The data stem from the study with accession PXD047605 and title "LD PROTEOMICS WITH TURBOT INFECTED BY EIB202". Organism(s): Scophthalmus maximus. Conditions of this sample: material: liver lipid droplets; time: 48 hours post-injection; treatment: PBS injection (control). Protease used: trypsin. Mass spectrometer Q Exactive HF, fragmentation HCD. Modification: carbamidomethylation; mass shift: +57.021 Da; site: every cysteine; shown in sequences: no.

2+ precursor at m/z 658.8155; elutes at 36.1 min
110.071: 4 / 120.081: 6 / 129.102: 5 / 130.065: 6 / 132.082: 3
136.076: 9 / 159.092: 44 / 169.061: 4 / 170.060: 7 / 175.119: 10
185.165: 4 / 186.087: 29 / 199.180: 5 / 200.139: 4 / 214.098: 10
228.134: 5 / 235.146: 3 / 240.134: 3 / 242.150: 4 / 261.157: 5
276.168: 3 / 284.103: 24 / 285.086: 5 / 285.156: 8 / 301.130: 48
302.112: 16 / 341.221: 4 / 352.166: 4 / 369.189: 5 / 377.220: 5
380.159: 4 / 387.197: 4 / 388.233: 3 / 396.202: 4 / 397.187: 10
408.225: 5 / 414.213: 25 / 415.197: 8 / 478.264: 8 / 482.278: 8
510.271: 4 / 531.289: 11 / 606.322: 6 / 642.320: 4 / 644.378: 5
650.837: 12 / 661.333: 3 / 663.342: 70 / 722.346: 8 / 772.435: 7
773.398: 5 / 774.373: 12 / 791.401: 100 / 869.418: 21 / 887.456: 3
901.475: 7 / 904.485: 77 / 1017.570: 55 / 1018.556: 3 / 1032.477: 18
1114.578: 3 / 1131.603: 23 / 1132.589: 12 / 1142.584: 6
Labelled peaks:
120.081: Imm-F
129.102: y1-H2O
136.076: Imm-Y
169.061: b2-NH3
186.087: b2
261.157: y3
285.156: b3
408.225: y4
722.346: y7
869.418: y8
1032.477: y9
Proposed sequence: ANVYFNEAFGGK, probability 85%; alternatively anything else, probability 15%
Elemental formula: C61H85N15O18
Precursor mass error: -2.5 ppm
Bonds covered: 6 of 11
Neutral mass: 1315.616 Da
Residues the ladder does not order: A1-N2, N6-A8, G10-K12